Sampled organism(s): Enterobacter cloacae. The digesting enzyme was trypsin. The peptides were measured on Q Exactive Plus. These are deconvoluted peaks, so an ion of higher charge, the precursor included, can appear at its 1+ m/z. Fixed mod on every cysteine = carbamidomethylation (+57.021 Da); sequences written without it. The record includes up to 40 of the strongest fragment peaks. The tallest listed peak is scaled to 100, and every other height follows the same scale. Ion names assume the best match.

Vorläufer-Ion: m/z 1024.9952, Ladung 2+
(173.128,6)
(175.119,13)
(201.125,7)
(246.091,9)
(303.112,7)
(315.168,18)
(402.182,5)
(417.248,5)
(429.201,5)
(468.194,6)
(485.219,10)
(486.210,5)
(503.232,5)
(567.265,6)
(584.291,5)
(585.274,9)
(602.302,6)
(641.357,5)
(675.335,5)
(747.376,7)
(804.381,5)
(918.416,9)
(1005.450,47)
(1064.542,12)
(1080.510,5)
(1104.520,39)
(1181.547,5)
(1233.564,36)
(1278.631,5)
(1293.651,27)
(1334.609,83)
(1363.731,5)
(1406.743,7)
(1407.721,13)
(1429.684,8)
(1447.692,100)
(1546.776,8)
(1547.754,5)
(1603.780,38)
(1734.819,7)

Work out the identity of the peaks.
175.12 y1; 417.25 y3; 675.34 y5; 804.38 y6; 918.42 y7; 1005.45 y8; 1104.52 y9; 1233.56 y10; 1334.61 y11; 1447.69 y12; 1546.78 y13; 1603.78 y14; 1734.82 y15; 201.13 b2; 315.17 b3; 503.23 b5; 602.30 b6; 1429.68 y12-H2O; 485.22 b5-H2O; 486.21 b5-NH3; 584.29 b6-H2O; 585.27 b6-NH3; 173.13 a2; 246.09 internal NM; 303.11 internal NMG; 402.18 internal NMGV

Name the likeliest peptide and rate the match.
SLNMGVLTEVSNEEELER (99%)

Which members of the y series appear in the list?
y1, y3, y5, y6, y7, y8, y9, y10, y11, y12, y13, y14 and y15.

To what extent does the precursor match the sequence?
The expected m/z is 1024.9939, making the error +1.3 ppm.

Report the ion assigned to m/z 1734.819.
m/z 1734.819 corresponds to y15, i.e. the last 15 residues (MGVLTEVSNEEELER), charge 1+.